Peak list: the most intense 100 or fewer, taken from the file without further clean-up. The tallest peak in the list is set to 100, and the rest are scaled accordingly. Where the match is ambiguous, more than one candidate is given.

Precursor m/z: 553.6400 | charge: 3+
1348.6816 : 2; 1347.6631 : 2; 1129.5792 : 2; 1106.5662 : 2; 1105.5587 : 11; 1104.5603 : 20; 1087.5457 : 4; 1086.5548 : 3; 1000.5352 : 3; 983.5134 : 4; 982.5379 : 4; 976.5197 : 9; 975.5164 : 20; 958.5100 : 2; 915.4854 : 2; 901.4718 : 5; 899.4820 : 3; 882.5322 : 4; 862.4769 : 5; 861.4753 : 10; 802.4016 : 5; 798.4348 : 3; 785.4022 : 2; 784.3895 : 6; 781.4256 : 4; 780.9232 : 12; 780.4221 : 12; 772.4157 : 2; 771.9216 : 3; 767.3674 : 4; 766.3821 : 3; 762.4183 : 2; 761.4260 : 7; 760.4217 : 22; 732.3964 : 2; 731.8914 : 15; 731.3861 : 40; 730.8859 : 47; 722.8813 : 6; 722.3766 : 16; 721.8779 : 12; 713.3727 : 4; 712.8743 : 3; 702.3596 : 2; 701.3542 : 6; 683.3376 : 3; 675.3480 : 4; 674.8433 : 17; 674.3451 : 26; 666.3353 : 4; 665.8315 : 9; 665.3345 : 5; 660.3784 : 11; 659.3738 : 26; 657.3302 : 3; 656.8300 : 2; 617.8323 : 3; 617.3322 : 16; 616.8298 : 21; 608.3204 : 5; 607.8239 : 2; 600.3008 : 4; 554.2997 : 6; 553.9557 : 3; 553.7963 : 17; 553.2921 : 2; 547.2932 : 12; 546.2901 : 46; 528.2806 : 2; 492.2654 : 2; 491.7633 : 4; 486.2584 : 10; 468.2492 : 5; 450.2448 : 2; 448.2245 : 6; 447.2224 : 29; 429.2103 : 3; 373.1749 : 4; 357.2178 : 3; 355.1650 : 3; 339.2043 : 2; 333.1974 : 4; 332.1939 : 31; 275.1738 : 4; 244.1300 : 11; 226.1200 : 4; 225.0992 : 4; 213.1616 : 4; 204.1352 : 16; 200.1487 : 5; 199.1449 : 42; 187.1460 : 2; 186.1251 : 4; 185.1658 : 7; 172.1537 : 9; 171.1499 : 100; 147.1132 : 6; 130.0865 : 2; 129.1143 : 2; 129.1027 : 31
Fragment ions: y_1-H2O = 129.10 | y_1-NH3 = 130.09 | y_1 = 147.11 | a_2 = 171.15 | a_2 M+1 = 172.15 | VI-CO internal = 185.17 | y_2-H2O = 186.13 | b_2 = 199.14 | b_2 M+1 = 200.15 | y_2 = 204.14 | VI internal = 213.16 | DK internal = 244.13 | y_3 = 275.17 | y_4 = 332.19 | y_4 M+1 = 333.20 | DKE-H2O internal = 355.17 | DKE internal = 373.17 | y_5-H2O = 429.21 | y_5 = 447.22 | y_5 M+1 = 448.22 | b_8^2 = 450.24 | IDKE internal = 486.26 | b_9-H2O^2 = 491.76 | b_9-H2O^2 M+1 = 492.27 | y_6-H2O = 528.28 | y_6 = 546.29 | y_6 M+1 = 547.29 | y_12-H2O^2 = 607.82 | y_12-NH3^2 = 608.32 | y_12^2 = 616.83 | y_12^2 M+1 = 617.33 | y_12^2 M+2 = 617.83 | y_7 = 659.37 | y_7 M+1 = 660.38 | y_13-H2O^2 = 665.33 | y_13-NH3^2 = 665.83 | y_13-NH3^2 M+1 = 666.34 | y_13^2 = 674.35 | y_13^2 M+1 = 674.84 | y_13^2 M+2 = 675.35 | y_14-H2O^2 = 721.88 | y_14-NH3^2 = 722.38 | y_14-NH3^2 M+1 = 722.88 | y_14^2 = 730.89 | y_14^2 M+1 = 731.39 | y_14^2 M+2 = 731.89 | y_14^2 M+3 = 732.40 | y_8 = 760.42 | y_8 M+1 = 761.43 | y_15^2 = 780.42 | y_15^2 M+1 = 780.92 | y_15^2 M+2 = 781.43 | b_7 = 798.43 | y_9 = 861.48 | y_9 M+1 = 862.48 | b_8 = 899.48 | y_10 = 975.52 | y_10 M+1 = 976.52 | b_9-NH3 = 983.51 | b_9 = 1000.54 | y_11-H2O = 1086.55 | y_11 = 1104.56 | y_11 M+1 = 1105.56 | y_11 M+2 = 1106.57
Peptide candidates:
* VVIDKENTTIVDGAGK | 0.99
Formula: C71H123N19O26; Calculated mass: 1657.8887 Da; Intensity explained: 86%; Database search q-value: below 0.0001; Protein: Chaperonin GroEL (groEL, Q72AL6); Precursor neutral mass: 1657.898 Da

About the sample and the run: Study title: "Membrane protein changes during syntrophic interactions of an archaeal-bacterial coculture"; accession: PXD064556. The study covers Nitratidesulfovibrio vulgaris str. Hildenborough and Methanococcus maripaludis S2. Recorded for this sample: material: whole cells; medium: CCMA medium, anaerobic, 37 °C; time: stationary phase. For digestion, trypsin was used. Recorded with HCD fragmentation (instrument: Orbitrap Exploris 480).